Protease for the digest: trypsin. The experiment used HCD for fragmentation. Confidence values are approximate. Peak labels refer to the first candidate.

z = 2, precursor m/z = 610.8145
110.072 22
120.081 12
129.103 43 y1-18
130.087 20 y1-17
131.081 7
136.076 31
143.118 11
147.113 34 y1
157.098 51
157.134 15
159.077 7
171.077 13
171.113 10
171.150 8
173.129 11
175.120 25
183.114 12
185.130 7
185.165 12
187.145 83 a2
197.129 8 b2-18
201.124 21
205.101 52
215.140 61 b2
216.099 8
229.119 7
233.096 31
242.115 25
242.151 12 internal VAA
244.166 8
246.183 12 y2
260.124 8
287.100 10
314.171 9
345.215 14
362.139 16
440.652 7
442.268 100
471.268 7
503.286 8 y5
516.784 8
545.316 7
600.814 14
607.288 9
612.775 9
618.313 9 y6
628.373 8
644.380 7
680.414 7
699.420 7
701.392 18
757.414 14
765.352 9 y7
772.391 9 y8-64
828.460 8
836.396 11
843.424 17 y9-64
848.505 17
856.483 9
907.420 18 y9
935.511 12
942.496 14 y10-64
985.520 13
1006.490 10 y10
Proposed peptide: TLVAAM[Oxidation]DAADVK, probability 0.99
Modifications: oxidation on M6
Theoretical neutral mass: 1219.6118 Da
Error: +2.1 ppm
Bonds covered: 7 of 11
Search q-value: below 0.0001
Measured neutral mass: 1219.614 Da
Order not fixed by the main ion series: T1-L2, A8-D10